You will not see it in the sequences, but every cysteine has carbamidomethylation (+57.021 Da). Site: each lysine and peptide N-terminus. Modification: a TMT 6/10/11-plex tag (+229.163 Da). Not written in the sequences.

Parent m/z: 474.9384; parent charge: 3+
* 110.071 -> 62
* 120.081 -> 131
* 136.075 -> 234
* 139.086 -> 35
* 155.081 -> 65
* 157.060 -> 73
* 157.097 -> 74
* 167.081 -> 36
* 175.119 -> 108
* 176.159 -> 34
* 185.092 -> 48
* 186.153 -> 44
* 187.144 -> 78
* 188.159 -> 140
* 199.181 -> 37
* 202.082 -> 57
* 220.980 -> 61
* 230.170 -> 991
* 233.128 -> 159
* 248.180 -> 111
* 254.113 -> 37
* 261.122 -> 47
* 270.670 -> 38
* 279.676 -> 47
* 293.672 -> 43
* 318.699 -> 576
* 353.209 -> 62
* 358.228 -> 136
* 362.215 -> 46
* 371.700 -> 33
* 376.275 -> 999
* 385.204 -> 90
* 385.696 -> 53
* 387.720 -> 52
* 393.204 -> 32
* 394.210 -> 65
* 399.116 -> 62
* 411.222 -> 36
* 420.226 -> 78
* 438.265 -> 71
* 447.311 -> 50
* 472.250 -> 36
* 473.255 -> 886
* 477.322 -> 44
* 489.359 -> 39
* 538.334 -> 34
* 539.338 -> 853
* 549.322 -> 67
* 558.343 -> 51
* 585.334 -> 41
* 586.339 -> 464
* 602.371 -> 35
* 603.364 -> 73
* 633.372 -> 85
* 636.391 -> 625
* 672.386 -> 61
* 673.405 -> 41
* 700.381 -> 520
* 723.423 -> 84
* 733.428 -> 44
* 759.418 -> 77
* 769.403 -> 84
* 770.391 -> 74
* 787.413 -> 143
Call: QDLNSPYK
Confidence in the match: 99%
Next best: none
Mods: only the fixed ones | Molecular formula: C58[13C]8H105N13[15N]2O19 | Theoretical neutral mass: 1421.7920 Da | Mass error: +0.9 ppm | Backbone bonds with an ion: 7 of 7 | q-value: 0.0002
Assignments:
* 110.071 -> 62 = n/a
* 120.081 -> 131 = n/a
* 136.075 -> 234 = Imm-Y
* 139.086 -> 35 = n/a
* 155.081 -> 65 = n/a
* 157.060 -> 73 = n/a
* 157.097 -> 74 = int SP-CO
* 167.081 -> 36 = int SP-H2O
* 175.119 -> 108 = n/a
* 176.159 -> 34 = n/a
* 185.092 -> 48 = int SP
* 186.153 -> 44 = n/a
* 187.144 -> 78 = n/a
* 188.159 -> 140 = n/a
* 199.181 -> 37 = n/a
* 202.082 -> 57 = int NS
* 220.980 -> 61 = n/a
* 230.170 -> 991 = intact tag
* 233.128 -> 159 = int PY-CO
* 248.180 -> 111 = n/a
* 254.113 -> 37 = n/a
* 261.122 -> 47 = int PY
* 270.670 -> 38 = n/a
* 279.676 -> 47 = n/a
* 293.672 -> 43 = n/a
* 318.699 -> 576 = y3(2+)
* 353.209 -> 62 = y4-H2O(2+)
* 358.228 -> 136 = b1
* 362.215 -> 46 = y4(2+)
* 371.700 -> 33 = n/a
* 376.275 -> 999 = y1
* 385.204 -> 90 = n/a
* 385.696 -> 53 = n/a
* 387.720 -> 52 = n/a
* 393.204 -> 32 = n/a
* 394.210 -> 65 = n/a
* 399.116 -> 62 = n/a
* 411.222 -> 36 = n/a
* 420.226 -> 78 = n/a
* 438.265 -> 71 = n/a
* 447.311 -> 50 = n/a
* 472.250 -> 36 = n/a
* 473.255 -> 886 = b2
* 477.322 -> 44 = n/a
* 489.359 -> 39 = n/a
* 538.334 -> 34 = n/a
* 539.338 -> 853 = y2
* 549.322 -> 67 = n/a
* 558.343 -> 51 = a3
* 585.334 -> 41 = n/a
* 586.339 -> 464 = b3
* 602.371 -> 35 = n/a
* 603.364 -> 73 = n/a
* 633.372 -> 85 = n/a
* 636.391 -> 625 = y3
* 672.386 -> 61 = a4
* 673.405 -> 41 = n/a
* 700.381 -> 520 = b4
* 723.423 -> 84 = y4
* 733.428 -> 44 = n/a
* 759.418 -> 77 = a5
* 769.403 -> 84 = b5-H2O
* 770.391 -> 74 = b5-NH3
* 787.413 -> 143 = b5

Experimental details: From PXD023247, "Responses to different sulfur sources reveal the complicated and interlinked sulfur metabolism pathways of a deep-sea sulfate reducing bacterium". Derived from Oceanidesulfovibrio marinus. Conditions of this sample: run type: fraction series; strain: CS1; material: cells. Protease used: trypsin. How were the spectra acquired? On Q Exactive Plus, using HCD.